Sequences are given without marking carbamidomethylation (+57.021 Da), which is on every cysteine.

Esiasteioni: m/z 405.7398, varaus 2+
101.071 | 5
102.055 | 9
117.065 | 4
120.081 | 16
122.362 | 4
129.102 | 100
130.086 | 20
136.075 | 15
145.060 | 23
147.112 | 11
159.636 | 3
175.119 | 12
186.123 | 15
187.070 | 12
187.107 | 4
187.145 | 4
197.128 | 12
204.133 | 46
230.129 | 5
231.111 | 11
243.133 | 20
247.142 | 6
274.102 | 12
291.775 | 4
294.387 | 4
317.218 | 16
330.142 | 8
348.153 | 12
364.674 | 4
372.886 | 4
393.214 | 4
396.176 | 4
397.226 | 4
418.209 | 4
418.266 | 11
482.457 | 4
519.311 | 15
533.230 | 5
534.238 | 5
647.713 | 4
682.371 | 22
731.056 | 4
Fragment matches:
| m/z | ion |
|---|---|
| 147.112 | y1 +K |
| 204.133 | y2 +G |
| 317.218 | y3 +I |
| 418.266 | y4 +T |
| 519.311 | y5 +T |
| 682.371 | y6 +Y |
| 393.214 | b3 +KYT |
| 129.102 | y1-H2O |
| 130.086 | y1-NH3 |
| 186.123 | y2-H2O |
| 187.107 | y2-NH3 |
| 397.226 | precursor-NH3++ |
| 136.075 | imm Y |
Sequence: KYTTIGK
Est. probability: 99%
PTMs: none
Monoisotopic mass: 809.4647 Da
Intensity explained: 56%
Cleavages seen: 6 of 6
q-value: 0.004
Observed mass: 809.465 Da
Order taken from the database: none

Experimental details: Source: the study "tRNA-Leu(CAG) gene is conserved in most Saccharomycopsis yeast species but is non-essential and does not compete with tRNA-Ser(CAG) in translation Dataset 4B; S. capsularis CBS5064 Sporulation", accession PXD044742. The sample was obtained from Saccharomycopsis capsularis. Sample conditions: strain: CBS 5064; material: cells; treatment: sporulation conditions; medium: YM agar; time: 24 days at 25 °C. Digestion protease: trypsin. The spectra were recorded on Q Exactive. The software merged each recognised isotope cluster into one peak at charge 1.